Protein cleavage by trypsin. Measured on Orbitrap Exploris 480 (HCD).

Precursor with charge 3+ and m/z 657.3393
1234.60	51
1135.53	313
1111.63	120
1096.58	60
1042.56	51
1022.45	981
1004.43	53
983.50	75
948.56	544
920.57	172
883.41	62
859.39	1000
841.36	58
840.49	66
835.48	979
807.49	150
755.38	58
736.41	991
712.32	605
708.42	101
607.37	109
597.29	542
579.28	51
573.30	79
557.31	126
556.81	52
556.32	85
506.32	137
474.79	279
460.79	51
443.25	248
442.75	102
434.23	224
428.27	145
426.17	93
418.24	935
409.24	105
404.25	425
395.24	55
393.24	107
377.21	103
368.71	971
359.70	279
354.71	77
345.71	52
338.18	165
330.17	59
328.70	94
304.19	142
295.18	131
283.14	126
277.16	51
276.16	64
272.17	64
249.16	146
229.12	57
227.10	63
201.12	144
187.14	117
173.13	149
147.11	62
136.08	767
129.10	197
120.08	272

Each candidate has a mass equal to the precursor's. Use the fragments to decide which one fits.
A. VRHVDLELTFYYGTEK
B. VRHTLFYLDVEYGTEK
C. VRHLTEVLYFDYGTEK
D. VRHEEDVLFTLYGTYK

Option C, VRHLTEVLYFDYGTEK.

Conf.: 99%
Fragment matches:
m/z 120.08: b2-NH3++
m/z 129.10: y1-H2O+
m/z 136.08: immonium Y
m/z 147.11: y1+
m/z 201.12: internal EV-CO
m/z 229.12: internal EV
m/z 249.16: internal LY-CO
m/z 276.16: y2+
m/z 277.16: internal LY
m/z 295.18: b5-H2O++
m/z 304.19: b5++
m/z 330.17: internal TEV
m/z 359.70: b6-H2O++
m/z 368.71: b6++
m/z 377.21: y3+
m/z 393.24: b3+
m/z 409.24: b7-H2O++
m/z 418.24: b7++
m/z 426.17: internal YFD
m/z 434.23: y4+
m/z 443.25: internal LTEV
m/z 474.79: b8++
m/z 506.32: b4+
m/z 556.32: b9++
m/z 579.28: y5-H2O+
m/z 597.29: y5+
m/z 607.37: b5+
m/z 708.42: a6+
m/z 712.32: y6+
m/z 736.41: b6+
m/z 807.49: a7+
m/z 835.48: b7+
m/z 859.39: y7+
m/z 920.57: a8+
m/z 948.56: b8+
m/z 1004.43: y8-H2O+
m/z 1022.45: y8+
m/z 1111.63: b9+
m/z 1135.53: y9+
m/z 1234.60: y10+